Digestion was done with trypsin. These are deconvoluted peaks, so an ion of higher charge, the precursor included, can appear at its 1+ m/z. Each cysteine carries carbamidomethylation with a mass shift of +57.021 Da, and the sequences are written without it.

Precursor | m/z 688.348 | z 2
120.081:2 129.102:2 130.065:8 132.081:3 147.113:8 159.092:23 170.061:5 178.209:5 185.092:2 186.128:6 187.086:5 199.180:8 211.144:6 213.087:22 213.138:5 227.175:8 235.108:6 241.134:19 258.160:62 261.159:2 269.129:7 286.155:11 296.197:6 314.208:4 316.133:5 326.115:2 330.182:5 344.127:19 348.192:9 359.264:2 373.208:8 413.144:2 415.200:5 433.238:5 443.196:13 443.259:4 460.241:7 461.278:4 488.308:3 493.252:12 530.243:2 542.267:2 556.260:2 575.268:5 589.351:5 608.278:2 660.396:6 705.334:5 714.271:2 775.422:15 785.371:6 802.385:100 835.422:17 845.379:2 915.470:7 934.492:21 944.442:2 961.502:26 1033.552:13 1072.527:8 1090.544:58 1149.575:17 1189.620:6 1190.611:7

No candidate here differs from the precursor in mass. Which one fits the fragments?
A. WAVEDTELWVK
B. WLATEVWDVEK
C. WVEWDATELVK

C, namely WVEWDATELVK.

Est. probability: 0.99
What each peak is:
  129.102 y1-H2O
  147.113 y1
  159.092 imm. W
  258.160 a2
  286.155 b2
  359.264 y3
  415.200 b3
  488.308 y4
  589.351 y5
  660.396 y6
  775.422 y7
  961.502 y8
  1072.527 y9-H2O
  1090.544 y9
  1189.620 y10